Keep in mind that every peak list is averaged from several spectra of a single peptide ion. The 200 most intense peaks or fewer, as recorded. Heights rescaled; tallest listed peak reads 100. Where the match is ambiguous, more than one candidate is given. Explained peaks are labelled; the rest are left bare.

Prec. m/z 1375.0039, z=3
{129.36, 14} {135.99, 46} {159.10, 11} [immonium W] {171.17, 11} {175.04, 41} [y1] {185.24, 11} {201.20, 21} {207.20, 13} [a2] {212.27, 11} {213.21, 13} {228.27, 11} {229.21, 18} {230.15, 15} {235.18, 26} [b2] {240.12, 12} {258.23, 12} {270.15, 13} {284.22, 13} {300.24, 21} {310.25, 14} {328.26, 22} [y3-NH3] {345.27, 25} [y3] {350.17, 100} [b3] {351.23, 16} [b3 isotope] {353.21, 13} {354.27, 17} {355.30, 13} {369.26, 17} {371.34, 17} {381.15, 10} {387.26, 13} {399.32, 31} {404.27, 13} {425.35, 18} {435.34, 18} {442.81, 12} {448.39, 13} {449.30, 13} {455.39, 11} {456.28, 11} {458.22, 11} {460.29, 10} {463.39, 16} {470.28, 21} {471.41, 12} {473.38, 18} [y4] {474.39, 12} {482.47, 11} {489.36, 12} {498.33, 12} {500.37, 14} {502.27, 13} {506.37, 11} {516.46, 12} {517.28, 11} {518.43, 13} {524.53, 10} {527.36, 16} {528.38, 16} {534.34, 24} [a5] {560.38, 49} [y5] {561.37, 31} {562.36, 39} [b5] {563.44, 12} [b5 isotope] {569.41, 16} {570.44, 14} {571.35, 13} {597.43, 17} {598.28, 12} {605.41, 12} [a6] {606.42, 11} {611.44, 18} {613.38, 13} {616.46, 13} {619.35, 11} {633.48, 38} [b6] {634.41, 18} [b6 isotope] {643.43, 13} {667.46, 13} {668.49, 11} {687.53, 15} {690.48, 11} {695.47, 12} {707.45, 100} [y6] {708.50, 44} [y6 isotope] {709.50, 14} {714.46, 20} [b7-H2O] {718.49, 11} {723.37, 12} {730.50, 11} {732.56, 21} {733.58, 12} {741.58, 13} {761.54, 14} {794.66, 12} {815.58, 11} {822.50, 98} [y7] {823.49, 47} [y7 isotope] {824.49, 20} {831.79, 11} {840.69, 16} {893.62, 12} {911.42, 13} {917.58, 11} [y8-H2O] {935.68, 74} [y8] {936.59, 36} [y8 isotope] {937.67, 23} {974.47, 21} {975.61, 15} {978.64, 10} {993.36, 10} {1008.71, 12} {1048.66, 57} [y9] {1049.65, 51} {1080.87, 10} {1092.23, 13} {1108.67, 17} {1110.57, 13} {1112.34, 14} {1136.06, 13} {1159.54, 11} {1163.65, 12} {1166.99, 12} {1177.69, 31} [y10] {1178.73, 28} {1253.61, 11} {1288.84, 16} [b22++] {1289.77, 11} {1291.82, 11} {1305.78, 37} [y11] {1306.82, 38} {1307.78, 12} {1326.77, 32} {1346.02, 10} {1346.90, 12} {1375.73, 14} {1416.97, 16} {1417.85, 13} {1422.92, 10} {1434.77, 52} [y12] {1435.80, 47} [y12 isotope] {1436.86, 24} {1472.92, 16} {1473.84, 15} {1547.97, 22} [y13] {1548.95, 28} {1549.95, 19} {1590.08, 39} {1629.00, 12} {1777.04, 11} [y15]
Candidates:
1. YADLVAVVDPYHEPPTEWTYTQLEQEILDFSQGLR (99%)
Molecular formula: C189H276N44O60
Bond coverage: 17 of 34

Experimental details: The sample is from Zea mays. Precursor fragmentation: HCD. The fragment scans are low resolution (about ±0.5 m/z).